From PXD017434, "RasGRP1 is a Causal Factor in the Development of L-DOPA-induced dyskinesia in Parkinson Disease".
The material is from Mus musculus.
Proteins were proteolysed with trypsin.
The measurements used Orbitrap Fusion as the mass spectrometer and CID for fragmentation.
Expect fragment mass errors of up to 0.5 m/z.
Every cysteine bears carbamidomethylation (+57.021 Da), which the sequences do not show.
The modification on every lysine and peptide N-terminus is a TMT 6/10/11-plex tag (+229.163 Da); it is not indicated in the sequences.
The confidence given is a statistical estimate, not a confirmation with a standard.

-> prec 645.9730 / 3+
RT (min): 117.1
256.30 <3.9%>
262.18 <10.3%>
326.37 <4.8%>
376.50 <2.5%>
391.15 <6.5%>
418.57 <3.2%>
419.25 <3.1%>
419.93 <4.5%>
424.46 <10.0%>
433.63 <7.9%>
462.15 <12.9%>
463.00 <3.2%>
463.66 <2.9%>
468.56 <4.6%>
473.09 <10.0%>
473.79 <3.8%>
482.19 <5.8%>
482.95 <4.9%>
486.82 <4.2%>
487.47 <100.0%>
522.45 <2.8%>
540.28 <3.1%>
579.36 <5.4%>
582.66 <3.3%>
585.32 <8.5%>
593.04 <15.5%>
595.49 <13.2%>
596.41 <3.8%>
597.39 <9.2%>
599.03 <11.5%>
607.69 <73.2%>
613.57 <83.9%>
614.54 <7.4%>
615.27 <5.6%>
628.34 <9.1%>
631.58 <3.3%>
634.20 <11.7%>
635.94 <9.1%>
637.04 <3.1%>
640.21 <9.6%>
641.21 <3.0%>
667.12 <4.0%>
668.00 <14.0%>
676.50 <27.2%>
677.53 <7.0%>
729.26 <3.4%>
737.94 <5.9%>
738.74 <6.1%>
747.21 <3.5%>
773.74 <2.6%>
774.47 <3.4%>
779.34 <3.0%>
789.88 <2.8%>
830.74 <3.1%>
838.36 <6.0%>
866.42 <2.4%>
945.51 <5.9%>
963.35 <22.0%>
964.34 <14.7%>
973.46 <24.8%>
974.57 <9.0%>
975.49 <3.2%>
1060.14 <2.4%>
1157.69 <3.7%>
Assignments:
262.18 y2
391.15 y3
462.15 y4
973.46 y8
487.47 y8²⁺
1157.69 y10
579.36 y10²⁺
676.50 y12²⁺
585.32 b3
779.34 b5
963.35 b7
595.49 b9²⁺
737.94 b11²⁺
635.94 b10-H2O²⁺
613.57 parent-H3PO4³⁺
640.21 parent-H2O³⁺
463.00 y4 isotope
964.34 b7 isotope
974.57 y8 isotope
ID: STS(+79.97)PPPSPEVWAESR, probability 0.85; alternatively S(+79.97)TSPPPSPEVWAESR, probability 0.05; alternatively ST(+79.97)SPPPSPEVWAESR, probability 0.05
Same sequence; the site is what is uncertain.
Formula: C79[13C]4H128N20[15N]O30P
Calculated mass: 1934.8978 Da
Cleavages seen: 7 of 14
Taxon: Mus musculus
Measured neutral mass: 1934.897 Da
Stretches of unproven order: S1-S3, P6-S7, P8-E9, V10-W11, S14-R15